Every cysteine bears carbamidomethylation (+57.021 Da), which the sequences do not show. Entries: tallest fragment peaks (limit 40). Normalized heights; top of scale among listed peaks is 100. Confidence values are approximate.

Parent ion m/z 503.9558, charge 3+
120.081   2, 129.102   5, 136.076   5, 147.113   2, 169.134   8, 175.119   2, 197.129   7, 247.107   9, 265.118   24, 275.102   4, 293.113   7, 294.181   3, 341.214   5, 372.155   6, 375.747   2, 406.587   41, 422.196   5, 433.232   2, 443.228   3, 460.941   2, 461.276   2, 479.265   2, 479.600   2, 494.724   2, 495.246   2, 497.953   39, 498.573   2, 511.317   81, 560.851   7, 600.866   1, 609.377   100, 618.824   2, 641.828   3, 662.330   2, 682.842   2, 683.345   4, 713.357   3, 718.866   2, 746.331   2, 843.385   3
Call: EYPVPASKRPPLR - probable
Formula: C69H112N20O18; Error: -0.5 ppm; Neutral mass: 1508.846 Da; Order taken from the database: P5-L12
Peak annotations: imm(Y) = 136.076 | internal-PV-CO = 169.134 | y1+ = 175.119 | internal-PV = 197.129 | a2+ = 265.118 | b2-H2O+ = 275.102 | b2+ = 293.113 | internal-PVP = 294.181 | b3-H2O+ = 372.155 | y11+++ = 406.587 | y12+++ = 460.941 | y12+++ isotope = 461.276 | prec-H2O+++ = 497.953 | y9++ = 511.317 | y10++ = 560.851 | y11-NH3++ = 600.866 | y11++ = 609.377

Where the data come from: Sample details: run type: standard. Peptide fragmentation: HCD. Source: synthetic peptides.